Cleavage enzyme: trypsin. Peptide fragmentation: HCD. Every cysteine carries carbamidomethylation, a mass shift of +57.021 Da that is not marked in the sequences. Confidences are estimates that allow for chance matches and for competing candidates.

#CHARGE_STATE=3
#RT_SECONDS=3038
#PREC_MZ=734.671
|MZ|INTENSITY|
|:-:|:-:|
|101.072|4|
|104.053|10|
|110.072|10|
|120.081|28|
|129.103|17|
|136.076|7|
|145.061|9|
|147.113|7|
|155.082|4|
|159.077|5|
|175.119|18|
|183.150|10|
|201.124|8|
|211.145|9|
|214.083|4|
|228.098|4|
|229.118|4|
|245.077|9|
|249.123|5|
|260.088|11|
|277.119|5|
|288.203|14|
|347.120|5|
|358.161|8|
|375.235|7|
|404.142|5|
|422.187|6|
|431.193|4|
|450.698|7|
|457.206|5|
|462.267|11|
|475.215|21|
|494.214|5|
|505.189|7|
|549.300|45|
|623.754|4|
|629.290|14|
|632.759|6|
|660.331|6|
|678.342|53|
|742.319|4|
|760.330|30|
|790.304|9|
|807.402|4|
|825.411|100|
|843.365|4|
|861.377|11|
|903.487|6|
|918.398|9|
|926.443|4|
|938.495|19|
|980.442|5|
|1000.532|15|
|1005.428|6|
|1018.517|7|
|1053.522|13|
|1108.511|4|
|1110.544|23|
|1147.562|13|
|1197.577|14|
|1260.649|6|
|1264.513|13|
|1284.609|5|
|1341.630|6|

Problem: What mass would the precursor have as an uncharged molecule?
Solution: By the relation M = (m/z − 1.00728) × 3, M is 2200.991 Da.

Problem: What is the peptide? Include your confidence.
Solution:
1. SGSKDPGMTGSSGDIFESSSLR (very high)

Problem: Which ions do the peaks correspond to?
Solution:
104.053  immonium M
120.081  immonium F
145.061  b2
155.082  int PG
159.077  int TG
175.119  y1
201.124  int SL
214.083  b3-H2O
229.118  int DI
249.123  int FE-CO
260.088  int SGD
277.119  int FE
288.203  y2
347.120  int SSGD
375.235  y3
422.187  b9-H2O^2+
431.193  b9^2+
450.698  b10-H2O^2+
457.206  b5-H2O
462.267  y4
475.215  b5
494.214  b11-H2O^2+
549.300  y5
623.754  b14-H2O^2+
629.290  b7
632.759  b14^2+
660.331  y6-H2O
678.342  y6
742.319  b8-H2O
760.330  b8
807.402  y7-H2O
825.411  y7
843.365  b9-H2O
861.377  b9
918.398  b10
938.495  y8
1005.428  b11
1053.522  y9
1110.544  y10
1197.577  y11
1264.513  b14
1284.609  y12
1341.630  y13

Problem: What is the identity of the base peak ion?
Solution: The ion y7 accounts for m/z 825.411: the last 7 residues (FESSSLR), charge 1+.

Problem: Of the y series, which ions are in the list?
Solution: y1, y2, y3, y4, y5, y6, y7, y8, y9, y10, y11, y12 and y13.

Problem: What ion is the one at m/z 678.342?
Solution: mz=678.342; ion=y6; description=the last 6 residues (ESSSLR), charge 1+

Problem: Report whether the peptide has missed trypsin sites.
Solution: Uncut after K4; total 1.